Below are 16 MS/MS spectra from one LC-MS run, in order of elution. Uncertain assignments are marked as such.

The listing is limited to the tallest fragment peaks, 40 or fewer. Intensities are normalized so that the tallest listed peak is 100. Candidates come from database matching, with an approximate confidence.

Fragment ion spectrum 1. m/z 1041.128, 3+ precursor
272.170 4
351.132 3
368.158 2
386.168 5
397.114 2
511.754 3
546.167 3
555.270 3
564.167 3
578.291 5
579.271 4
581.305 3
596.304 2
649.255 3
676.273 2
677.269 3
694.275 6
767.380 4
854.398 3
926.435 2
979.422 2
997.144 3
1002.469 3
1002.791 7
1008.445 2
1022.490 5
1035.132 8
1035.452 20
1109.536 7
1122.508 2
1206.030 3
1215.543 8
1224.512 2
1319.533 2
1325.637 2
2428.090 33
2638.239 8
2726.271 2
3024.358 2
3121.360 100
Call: QTS(ph)SPLPSSSLGTQTEDTDSPASGETAHPR, probability 0.35 or QT(ph)SSPLPSSSLGTQTEDTDSPASGETAHPR, probability 0.30 or QTSS(ph)PLPSSSLGTQTEDTDSPASGETAHPR, probability 0.25
Too few site-determining ions to place the modification firmly.
Fragment assignments under the best match:
y2: 272.170
y5: 581.305
y7: 767.380
y8: 854.398
y10: 1022.490
y10²⁺: 511.754
y11: 1109.536
y11²⁺: 555.270
y20²⁺: 1035.452
y22²⁺: 1122.508
y24: 2428.090
y26: 2638.239
b3: 397.114
b6: 694.275
y24-NH3²⁺: 1206.030
b4-H3PO4: 386.168
b5-NH3: 564.167
b6-H3PO4: 596.304
b6-H2O: 676.273
p-H2O³⁺: 1035.132
p: 3121.360

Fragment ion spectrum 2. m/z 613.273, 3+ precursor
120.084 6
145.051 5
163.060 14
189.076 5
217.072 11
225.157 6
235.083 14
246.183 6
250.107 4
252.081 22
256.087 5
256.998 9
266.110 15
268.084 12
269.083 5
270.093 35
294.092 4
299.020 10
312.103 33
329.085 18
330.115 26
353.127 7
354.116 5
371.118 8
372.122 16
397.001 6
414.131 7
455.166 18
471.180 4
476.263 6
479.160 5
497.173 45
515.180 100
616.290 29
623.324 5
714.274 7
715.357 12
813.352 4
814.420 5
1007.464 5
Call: GHAPLFEDGTVGS(ph)EDVK, probability 0.90
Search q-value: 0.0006
Fragment assignments:
y2: 246.183
y6: 714.274
y7: 813.352
b5: 476.263
y6-H3PO4: 616.290
y7-H3PO4: 715.357
b10-H2O: 1007.464
immonium F: 120.084

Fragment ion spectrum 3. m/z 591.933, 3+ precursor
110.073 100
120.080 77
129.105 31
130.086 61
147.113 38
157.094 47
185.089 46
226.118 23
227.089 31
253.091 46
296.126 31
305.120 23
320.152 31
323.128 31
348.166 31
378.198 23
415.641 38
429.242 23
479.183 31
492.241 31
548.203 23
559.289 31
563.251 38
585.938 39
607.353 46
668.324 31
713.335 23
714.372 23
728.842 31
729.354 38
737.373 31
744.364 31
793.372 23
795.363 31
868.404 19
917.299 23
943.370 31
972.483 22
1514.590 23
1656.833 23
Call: SPSS(ph)PEHDLHAEFLK, probability 0.65 or SPS(ph)SPEHDLHAEFLK, probability 0.20
Too few site-determining ions to place the modification firmly.
Fragment assignments under the best match:
y1: 147.113
y5: 607.353
y7²⁺: 429.242
y13²⁺: 795.363
b2: 185.089
b8: 917.299
b13: 1514.590
y1-NH3: 130.086
a2: 157.094
p-H2O³⁺: 585.938
HD internal: 253.091
PEHD internal: 479.183
immonium H: 110.073
immonium F: 120.080

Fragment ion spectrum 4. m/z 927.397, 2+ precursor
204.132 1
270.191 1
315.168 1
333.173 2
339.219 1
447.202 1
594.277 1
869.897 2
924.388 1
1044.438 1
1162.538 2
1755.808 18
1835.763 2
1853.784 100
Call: RLS(ph)NGYLC(cam)SEFNEGK, probability 0.60 or RLSNGYLC(cam)S(ph)EFNEGK, probability 0.15 or RLSNGY(ph)LC(cam)SEFNEGK, probability 0.15
Too few site-determining ions to place the modification firmly.
Fragment assignments under the best match:
y2: 204.132
y3: 333.173
y5: 594.277
b2: 270.191
b8: 1044.438
y3-H2O: 315.168
b3-H3PO4: 339.219
b10-H3PO4: 1162.538

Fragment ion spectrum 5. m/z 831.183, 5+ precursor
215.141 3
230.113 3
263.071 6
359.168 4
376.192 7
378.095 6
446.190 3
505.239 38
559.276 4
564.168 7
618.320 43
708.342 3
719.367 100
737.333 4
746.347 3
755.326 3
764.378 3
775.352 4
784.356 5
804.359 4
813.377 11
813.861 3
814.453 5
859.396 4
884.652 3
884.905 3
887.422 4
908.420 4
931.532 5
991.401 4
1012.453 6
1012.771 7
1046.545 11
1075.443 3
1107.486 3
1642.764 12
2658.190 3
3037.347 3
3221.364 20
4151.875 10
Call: DTTQIHTHM(ox)C(cam)YSNFNDIIHSIIDM(ox)DADVITIENSR, probability 0.90
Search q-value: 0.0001
Fragment assignments:
y3: 376.192
y4: 505.239
y5: 618.320
y6: 719.367
y8: 931.532
y9: 1046.545
b4: 446.190
b5: 559.276
b16²⁺: 991.401
b22: 2658.190
b25³⁺: 1012.453
b27: 3221.364
b28³⁺: 1107.486
y3-NH3: 359.168
y7-H2O: 814.453
p: 4151.875
IT internal: 215.141
TQ internal: 230.113
DM(ox) internal: 263.071

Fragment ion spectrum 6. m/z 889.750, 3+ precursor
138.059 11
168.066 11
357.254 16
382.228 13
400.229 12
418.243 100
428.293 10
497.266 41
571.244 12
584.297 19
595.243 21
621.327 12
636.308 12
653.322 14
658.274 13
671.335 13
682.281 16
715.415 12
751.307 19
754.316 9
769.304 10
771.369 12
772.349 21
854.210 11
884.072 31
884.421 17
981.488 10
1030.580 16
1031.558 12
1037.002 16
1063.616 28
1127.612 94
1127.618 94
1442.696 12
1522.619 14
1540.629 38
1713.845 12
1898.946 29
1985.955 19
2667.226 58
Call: S(ph)LSNLSSPSGSGANSNPPAM(ox)SSLAPIK, probability 0.50 or SLS(ph)NLSSPSGSGANSNPPAM(ox)SSLAPIK, probability 0.40
Too few site-determining ions to place the modification firmly.
Fragment assignments under the best match:
y3: 357.254
y4: 428.293
y10: 1030.580
y11: 1127.612
y12²⁺: 621.327
y20: 1898.946
y21: 1985.955
y22²⁺: 1037.002
b5: 595.243
b6: 682.281
b7: 769.304
b16: 1540.629
y11-CH4SO: 1063.616
b5-H3PO4: 497.266
b6-H3PO4: 584.297
b7-H3PO4: 671.335
b7-H2O: 751.307
b16-H2O: 1522.619
p-NH3³⁺: 884.072
p: 2667.226

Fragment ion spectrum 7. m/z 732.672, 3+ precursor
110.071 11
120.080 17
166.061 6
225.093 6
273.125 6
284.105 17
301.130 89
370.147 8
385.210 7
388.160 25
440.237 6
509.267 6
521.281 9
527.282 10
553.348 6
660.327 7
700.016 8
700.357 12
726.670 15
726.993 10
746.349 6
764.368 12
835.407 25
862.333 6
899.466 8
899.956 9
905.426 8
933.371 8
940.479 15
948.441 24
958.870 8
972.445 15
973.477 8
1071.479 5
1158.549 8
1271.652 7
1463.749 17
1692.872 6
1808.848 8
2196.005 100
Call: YHSPVTAALWHASSS(ph)FAQR, probability 0.35 or YHSPVTAALWHASS(ph)SFAQR, probability 0.25 or YHSPVTAALWHAS(ph)SSFAQR, probability 0.25
Too few site-determining ions to place the modification firmly.
Fragment assignments under the best match:
y4: 521.281
y7: 862.333
y8: 933.371
y16: 1808.848
y17²⁺: 948.441
b2: 301.130
b3: 388.160
b9: 940.479
y7-H3PO4: 764.368
y8-H3PO4: 835.407
y10-H3PO4: 1158.549
y11-H3PO4: 1271.652
y17-H3PO4²⁺: 899.466
b3-H2O: 370.147
p-H3PO4³⁺: 700.016
p-H2O³⁺: 726.670
p-NH3³⁺: 726.993
p: 2196.005
SPVT internal: 385.210
immonium H: 110.071
immonium F: 120.080
p-H3PO4³⁺ M+1: 700.357

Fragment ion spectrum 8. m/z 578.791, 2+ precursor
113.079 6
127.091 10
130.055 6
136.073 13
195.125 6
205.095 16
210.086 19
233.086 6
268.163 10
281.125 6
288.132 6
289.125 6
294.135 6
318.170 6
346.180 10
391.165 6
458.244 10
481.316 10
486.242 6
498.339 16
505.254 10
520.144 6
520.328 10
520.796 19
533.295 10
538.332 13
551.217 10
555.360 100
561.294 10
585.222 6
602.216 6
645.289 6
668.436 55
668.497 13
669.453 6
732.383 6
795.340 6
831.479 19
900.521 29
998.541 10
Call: GTS(ph)YLGPLIR, probability 0.80 or GT(ph)SYLGPLIR, probability 0.10
Too few site-determining ions to place the modification firmly.
Fragment assignments under the best match:
y4: 498.339
y5: 555.360
y6: 668.436
b5: 602.216
y4-NH3: 481.316
y5-NH3: 538.332
y8-H3PO4: 900.521
b4-H3PO4: 391.165
LGP internal: 268.163
immonium Y: 136.073

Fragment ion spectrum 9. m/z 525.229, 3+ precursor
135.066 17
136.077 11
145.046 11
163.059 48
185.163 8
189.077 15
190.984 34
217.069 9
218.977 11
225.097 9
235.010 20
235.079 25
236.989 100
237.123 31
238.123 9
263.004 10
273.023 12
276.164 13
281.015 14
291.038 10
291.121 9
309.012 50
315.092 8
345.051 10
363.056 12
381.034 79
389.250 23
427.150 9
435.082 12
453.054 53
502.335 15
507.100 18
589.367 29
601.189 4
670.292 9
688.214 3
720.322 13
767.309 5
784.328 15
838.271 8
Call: SHS(ph)GSTSNM(ox)SLLTR, probability 0.35 or SHSGS(ph)TSNM(ox)SLLTR, probability 0.25 or SHSGSTS(ph)NM(ox)SLLTR, probability 0.15 or SHSGST(ph)SNM(ox)SLLTR, probability 0.10
Too few site-determining ions to place the modification firmly.
Fragment assignments under the best match:
y2: 276.164
y3: 389.250
y4: 502.335
y5: 589.367
b2: 225.097
b8: 838.271

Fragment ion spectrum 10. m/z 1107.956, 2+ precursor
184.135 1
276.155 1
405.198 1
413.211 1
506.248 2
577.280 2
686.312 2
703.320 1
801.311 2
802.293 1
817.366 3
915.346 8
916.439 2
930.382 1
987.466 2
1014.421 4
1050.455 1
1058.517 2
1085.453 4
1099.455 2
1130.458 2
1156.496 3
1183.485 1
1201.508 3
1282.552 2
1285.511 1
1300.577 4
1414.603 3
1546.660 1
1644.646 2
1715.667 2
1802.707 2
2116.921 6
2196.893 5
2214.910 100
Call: VANGASADDEEAAVNGS(ph)ATEEK, probability 0.99
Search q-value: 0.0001
Fragment assignments:
y2: 276.155
y3: 405.198
y4: 506.248
y5: 577.280
y7: 801.311
y8: 915.346
y9: 1014.421
y10: 1085.453
y11: 1156.496
y12: 1285.511
y15: 1644.646
y16: 1715.667
y17: 1802.707
b5: 413.211
b8: 686.312
b10: 930.382
b12: 1130.458
b13: 1201.508
b14: 1300.577
b15: 1414.603
y7-H3PO4: 703.320
y8-H3PO4: 817.366
y9-H3PO4: 916.439
y10-H3PO4: 987.466
y11-H3PO4: 1058.517
y15-H3PO4: 1546.660
b13-H2O: 1183.485
b14-H2O: 1282.552
p-NH3²⁺: 1099.455
p: 2214.910

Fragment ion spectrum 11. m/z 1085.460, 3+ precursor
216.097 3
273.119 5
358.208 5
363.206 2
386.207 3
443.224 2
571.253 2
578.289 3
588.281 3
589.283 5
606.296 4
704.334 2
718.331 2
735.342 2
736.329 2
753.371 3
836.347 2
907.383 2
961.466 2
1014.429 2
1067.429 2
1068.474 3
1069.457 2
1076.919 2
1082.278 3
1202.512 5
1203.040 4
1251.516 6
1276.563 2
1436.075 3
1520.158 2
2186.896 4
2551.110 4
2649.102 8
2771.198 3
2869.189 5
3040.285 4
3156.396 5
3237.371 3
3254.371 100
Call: SQGLGYFGGSNPFEAATM(ox)GS(ph)THEQDEEALK, probability 0.45 or SQGLGYFGGSNPFEAATM(ox)GST(ph)HEQDEEALK, probability 0.25 or SQGLGYFGGSNPFEAAT(ph)M(ox)GSTHEQDEEALK, probability 0.20
Too few site-determining ions to place the modification firmly.
Fragment assignments under the best match:
y6: 704.334
y8: 961.466
y14²⁺: 836.347
y16²⁺: 907.383
y19: 2186.896
y23²⁺: 1251.516
y24: 2649.102
y26: 2869.189
y28²⁺: 1520.158
b2: 216.097
b3: 273.119
b4: 386.207
b5: 443.224
b6: 606.296
b7: 753.371
b11: 1068.474
y23-H3PO4²⁺: 1202.512
y24-H3PO4: 2551.110
y26-H3PO4: 2771.198
b6-H2O: 588.281
b7-H2O: 735.342
b7-NH3: 736.329
p: 3254.371

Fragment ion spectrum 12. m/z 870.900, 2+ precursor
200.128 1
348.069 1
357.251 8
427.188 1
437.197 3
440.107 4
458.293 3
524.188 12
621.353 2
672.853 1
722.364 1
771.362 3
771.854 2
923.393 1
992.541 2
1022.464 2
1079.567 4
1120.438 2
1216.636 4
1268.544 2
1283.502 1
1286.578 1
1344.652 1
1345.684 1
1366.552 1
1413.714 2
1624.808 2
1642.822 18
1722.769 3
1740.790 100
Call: TQS(ph)GAHSSNAVYTPLK, probability 0.50 or T(ph)QSGAHSSNAVYTPLK, probability 0.45
Too few site-determining ions to place the modification firmly.
Fragment assignments under the best match:
y3: 357.251
y4: 458.293
y5: 621.353
y9: 992.541
y10: 1079.567
y11: 1216.636
y13²⁺: 672.853
b11: 1120.438
b12: 1283.502
y14-H3PO4: 1413.714
b5-H3PO4: 427.188
b10-H3PO4: 923.393
b11-H3PO4: 1022.464
b13-H3PO4: 1286.578
b13-H2O: 1366.552
p: 1740.790

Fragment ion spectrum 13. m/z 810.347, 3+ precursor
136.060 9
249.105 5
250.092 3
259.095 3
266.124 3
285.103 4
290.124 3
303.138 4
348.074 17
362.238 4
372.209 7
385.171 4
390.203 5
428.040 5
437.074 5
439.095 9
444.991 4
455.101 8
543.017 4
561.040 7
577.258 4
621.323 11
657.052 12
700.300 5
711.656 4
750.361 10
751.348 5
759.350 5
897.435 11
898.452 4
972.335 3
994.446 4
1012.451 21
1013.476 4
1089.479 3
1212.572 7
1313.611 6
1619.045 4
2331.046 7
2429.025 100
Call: HQHS(ph)SSLDGSTSLDFEGSDSKK, probability 0.30 or HQHSSS(ph)LDGSTSLDFEGSDSKK, probability 0.25 or HQHSS(ph)SLDGSTSLDFEGSDSKK, probability 0.20 or HQHSSSLDGS(ph)TSLDFEGSDSKK, probability 0.10
Too few site-determining ions to place the modification firmly.
Fragment assignments under the best match:
y3: 362.238
y6: 621.323
y7: 750.361
y8: 897.435
y9: 1012.451
y11: 1212.572
y12: 1313.611
b2: 266.124
y9-H2O: 994.446
b3-H2O: 385.171
b7-H3PO4: 759.350
p: 2429.025

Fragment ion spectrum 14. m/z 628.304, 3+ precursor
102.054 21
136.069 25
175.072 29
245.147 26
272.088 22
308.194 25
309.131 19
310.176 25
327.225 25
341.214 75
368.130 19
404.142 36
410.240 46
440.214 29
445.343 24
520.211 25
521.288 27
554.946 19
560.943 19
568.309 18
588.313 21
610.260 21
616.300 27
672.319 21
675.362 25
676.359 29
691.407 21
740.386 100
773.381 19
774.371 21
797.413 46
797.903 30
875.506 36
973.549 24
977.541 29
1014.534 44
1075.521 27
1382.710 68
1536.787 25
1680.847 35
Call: DSSGGPPPLPASPSKS(ph)PPK, probability 0.75 or DSSGGPPPLPAS(ph)PSKSPPK, probability 0.10 or DSSGGPPPLPASPS(ph)KSPPK, probability 0.05
Too few site-determining ions to place the modification firmly.
Fragment assignments under the best match:
y10: 1075.521
y13: 1382.710
y14²⁺: 740.386
y15: 1536.787
y16²⁺: 797.413
y17: 1680.847
b5: 404.142
y4-H3PO4: 410.240
y10-H3PO4: 977.541
b3-H2O: 272.088
a2: 175.072
PASPS internal: 440.214
PASPSK internal: 568.309

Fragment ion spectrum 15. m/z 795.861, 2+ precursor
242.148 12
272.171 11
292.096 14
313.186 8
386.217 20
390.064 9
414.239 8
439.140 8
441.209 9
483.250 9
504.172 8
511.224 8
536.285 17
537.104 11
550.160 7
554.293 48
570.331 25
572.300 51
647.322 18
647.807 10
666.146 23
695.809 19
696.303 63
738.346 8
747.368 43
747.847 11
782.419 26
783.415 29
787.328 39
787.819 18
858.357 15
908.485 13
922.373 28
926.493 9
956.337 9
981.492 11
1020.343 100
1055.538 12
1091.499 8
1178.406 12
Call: LSPSQS(ph)EPDLANPR, probability 0.75 or LSPS(ph)QSEPDLANPR, probability 0.10
Too few site-determining ions to place the modification firmly.
Fragment assignments under the best match:
y2: 272.171
y3: 386.217
y5: 570.331
y7: 782.419
y12²⁺: 695.809

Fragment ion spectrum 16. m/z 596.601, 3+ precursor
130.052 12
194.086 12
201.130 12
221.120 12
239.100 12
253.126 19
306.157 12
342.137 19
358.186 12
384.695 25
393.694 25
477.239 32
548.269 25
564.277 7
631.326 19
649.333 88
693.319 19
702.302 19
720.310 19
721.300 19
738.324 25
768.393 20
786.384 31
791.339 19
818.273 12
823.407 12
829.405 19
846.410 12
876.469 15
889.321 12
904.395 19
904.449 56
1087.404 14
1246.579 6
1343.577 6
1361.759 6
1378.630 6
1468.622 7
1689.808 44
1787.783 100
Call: RMSS(ph)FEALHTATNSR, probability 0.45 or RMS(ph)SFEALHTATNSR, probability 0.45
Too few site-determining ions to place the modification firmly.
Fragment assignments under the best match:
y4: 477.239
y5: 548.269
y6: 649.333
y7: 786.384
y7²⁺: 393.694
b6: 818.273
b7: 889.321
y3-H2O: 358.186
y7-H2O²⁺: 384.695
b6-H3PO4: 720.310
b7-H3PO4: 791.339
p: 1787.783

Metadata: The sample: organism: Physcomitrella patens. Proteolysis was carried out with trypsin. Mass spectrometer used: TripleTOF 5600.